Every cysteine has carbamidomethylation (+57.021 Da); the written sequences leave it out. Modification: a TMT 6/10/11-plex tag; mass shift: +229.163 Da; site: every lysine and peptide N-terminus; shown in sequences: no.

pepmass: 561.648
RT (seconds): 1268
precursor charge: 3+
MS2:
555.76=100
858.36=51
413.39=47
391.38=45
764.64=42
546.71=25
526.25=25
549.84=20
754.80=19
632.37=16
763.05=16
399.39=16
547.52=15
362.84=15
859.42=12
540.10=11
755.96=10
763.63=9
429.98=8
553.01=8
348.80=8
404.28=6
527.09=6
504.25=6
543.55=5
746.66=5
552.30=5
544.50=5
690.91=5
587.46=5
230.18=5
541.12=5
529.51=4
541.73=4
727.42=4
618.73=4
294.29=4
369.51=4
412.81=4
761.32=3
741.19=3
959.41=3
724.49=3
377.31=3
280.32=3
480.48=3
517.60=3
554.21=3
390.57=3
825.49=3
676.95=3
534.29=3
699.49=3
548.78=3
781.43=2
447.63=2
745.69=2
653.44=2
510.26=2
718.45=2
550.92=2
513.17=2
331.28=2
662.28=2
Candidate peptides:
* KHTPEAGGSGQR (confidence 0.99)
PTMs: only the fixed ones
Monoisotopic mass: 1681.9266 Da
Share of listed intensity explained: 49%
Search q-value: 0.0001
From protein: A-kinase anchor protein 5 (Akap5, D3YVF0)
Species: Mus musculus
Residues whose order the peaks leave open: A6-G7, G8-G10
Fragment assignments: b2++ 362.84 | b3++ 413.39 | y9++ 429.98 | y5+ 504.25 | b5++ 526.25 | y11++ 548.78 | b6-H2O++ 553.01 | precursor-H2O+++ 555.76 | b1+ 587.46 | y7+ 632.37 | b10++ 690.91 | b2+ 724.49 | b11++ 754.80 | y8+ 761.32 | b3+ 825.49 | y9+ 858.36 | y9+ 13C 859.42 | y10+ 959.41

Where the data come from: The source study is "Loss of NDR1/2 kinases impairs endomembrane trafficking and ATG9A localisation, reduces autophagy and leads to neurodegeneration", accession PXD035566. The sample is from Mus musculus. The digest was prepared with trypsin. Fragmentation by CID; spectra measured on Orbitrap Eclipse. The fragment scans are low resolution (about ±0.5 m/z).